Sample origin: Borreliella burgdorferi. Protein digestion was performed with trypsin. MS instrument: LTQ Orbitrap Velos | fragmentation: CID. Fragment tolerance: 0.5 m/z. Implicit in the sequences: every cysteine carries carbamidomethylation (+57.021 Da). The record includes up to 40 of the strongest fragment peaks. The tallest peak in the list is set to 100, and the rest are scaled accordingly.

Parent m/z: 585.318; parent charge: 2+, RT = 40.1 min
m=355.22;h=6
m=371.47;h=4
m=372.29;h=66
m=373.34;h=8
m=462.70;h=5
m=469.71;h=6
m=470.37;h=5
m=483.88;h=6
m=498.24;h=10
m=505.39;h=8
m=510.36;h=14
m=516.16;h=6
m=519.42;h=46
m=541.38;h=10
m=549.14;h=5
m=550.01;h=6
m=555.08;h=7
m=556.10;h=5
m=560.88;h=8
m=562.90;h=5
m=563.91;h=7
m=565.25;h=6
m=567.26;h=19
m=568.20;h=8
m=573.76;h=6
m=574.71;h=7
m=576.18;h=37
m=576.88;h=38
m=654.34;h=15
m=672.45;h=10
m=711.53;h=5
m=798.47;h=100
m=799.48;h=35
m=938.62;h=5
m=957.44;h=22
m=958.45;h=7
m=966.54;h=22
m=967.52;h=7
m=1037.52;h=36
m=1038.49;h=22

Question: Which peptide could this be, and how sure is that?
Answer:
* VLDAVRGSPAAN - 99%

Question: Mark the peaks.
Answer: y4-NH3 355.22, y4 372.29, y4 13C 373.34, b5 498.24, b11-H2O(2+) 510.36, y6 516.16, b11(2+) 519.42, parent-H2O(2+) 576.18, b6 654.34, y7 672.45, b7 711.53, b8 798.47, b8 13C 799.48, a10 938.62, y10 957.44, y10 13C 958.45, b10 966.54, b10 13C 967.52, b11 1037.52, b11 13C 1038.49

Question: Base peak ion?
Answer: m/z 798.47 is assigned as b8, that is, the first 8 residues (VLDAVRGS), charge 1+.

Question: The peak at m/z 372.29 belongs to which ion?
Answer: The signal at m/z 372.29 is annotated y4: the last 4 residues (PAAN), charge 1+.

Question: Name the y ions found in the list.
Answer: y4, y6, y7 and y10.